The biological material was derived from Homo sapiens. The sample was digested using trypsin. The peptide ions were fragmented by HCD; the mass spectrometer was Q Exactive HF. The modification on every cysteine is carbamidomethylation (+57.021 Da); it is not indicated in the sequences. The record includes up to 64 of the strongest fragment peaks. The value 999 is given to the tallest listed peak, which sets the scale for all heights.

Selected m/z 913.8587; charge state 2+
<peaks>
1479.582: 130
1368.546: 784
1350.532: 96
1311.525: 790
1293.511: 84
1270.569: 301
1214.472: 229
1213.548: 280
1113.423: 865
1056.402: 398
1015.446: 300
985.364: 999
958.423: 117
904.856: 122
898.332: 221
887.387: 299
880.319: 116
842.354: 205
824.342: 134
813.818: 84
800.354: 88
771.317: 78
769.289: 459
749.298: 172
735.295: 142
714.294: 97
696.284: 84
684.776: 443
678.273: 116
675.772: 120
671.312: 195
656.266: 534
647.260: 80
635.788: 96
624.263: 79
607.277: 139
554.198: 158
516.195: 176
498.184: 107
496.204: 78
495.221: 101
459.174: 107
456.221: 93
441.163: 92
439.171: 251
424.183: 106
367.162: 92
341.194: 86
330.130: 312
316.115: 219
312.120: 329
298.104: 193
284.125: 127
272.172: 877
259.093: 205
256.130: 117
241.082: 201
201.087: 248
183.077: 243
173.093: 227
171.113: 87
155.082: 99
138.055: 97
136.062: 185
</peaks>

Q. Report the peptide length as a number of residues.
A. A total of 17 residues.

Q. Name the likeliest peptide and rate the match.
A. EAEEGPTGASESQDS[Phospho]PR
Confidence: very strong

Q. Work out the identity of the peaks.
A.
272.17 → y2
439.17 → y3
554.20 → y4
769.29 → y6
898.33 → y7
985.36 → y8
1056.40 → y9
1113.42 → y10
1214.47 → y11
1311.53 → y12
656.27 → y12++
1368.55 → y13
684.78 → y13++
749.30 → y14++
813.82 → y15++
201.09 → b2
330.13 → b3
459.17 → b4
516.20 → b5
714.29 → b7
771.32 → b8
842.35 → b9
341.19 → y3-H3PO4
456.22 → y4-H3PO4
671.31 → y6-H3PO4
800.35 → y7-H3PO4
880.32 → y7-H2O
887.39 → y8-H3PO4
958.42 → y9-H3PO4
1015.45 → y10-H3PO4
1213.55 → y12-H3PO4
1293.51 → y12-H2O
607.28 → y12-H3PO4++
647.26 → y12-H2O++
1270.57 → y13-H3PO4
1350.53 → y13-H2O
635.79 → y13-H3PO4++
675.77 → y13-H2O++
1479.58 → y14-H2O
183.08 → b2-H2O
312.12 → b3-H2O
441.16 → b4-H2O
498.18 → b5-H2O
696.28 → b7-H2O
824.34 → b9-H2O
173.09 → a2
904.86 → prec-H2O++
155.08 → internal GP
241.08 → internal EE-H2O
256.13 → internal GPT
259.09 → internal EE
284.13 → internal EGP
298.10 → internal EEG-H2O
316.12 → internal EEG